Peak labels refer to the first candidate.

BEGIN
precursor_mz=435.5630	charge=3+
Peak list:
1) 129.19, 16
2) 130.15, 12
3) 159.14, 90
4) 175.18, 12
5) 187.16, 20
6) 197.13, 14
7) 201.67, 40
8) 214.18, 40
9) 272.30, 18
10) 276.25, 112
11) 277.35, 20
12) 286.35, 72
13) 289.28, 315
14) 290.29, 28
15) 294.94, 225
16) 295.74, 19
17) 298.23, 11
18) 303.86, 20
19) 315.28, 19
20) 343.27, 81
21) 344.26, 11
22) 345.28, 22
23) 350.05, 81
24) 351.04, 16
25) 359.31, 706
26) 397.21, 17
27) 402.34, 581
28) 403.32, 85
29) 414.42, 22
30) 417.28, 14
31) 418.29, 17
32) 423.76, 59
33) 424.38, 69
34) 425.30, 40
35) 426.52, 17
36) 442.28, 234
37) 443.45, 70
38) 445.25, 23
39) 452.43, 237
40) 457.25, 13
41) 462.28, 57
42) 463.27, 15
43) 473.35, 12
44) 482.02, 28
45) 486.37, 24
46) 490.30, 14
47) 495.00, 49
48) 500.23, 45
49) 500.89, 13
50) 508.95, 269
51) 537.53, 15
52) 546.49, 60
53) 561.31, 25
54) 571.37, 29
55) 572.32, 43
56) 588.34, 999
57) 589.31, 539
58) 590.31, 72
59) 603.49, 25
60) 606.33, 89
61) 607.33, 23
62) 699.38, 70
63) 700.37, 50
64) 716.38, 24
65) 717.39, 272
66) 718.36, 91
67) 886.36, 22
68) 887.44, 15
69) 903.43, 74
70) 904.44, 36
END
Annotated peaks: y4 = 588.34, y3 = 402.34, y2 = 289.28, b6 = 717.39, b8++ = 508.95, b7++ = 452.43, b4 = 442.28, y4++ or b5++ = 294.94, b6 13C = 718.36, imm W = 159.14, y3 13C = 403.32, b3 = 343.27, b7 = 903.43, b4 13C = 443.45, y8++ = 546.49, b5-NH3 = 572.32, y3++ = 201.67, b2 = 214.18, b7 13C = 904.44, y7++ = 482.02, y9++ = 603.49, y5 = 716.38
Plausible peptides:
* VNEVFQWLNR (99%)
Chemical formula: C60H89N17O16
Theoretical neutral mass: 1303.6673 Da
Matched intensity: 59%
Bond coverage: 8 of 9
Observed mass: 1303.667 Da
Order taken from the database: N9-R10

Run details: Taxonomy: Magallana gigas. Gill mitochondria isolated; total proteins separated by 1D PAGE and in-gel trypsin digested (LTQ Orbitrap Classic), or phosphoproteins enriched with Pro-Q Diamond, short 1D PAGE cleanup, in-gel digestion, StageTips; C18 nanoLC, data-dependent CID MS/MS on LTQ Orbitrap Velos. Sample details: material: gill mitochondria; extract: phosphoprotein-enriched mitochondrial proteins. Peptides were produced with trypsin as the protease. Fragment masses are of low resolution, good to about 0.5 m/z.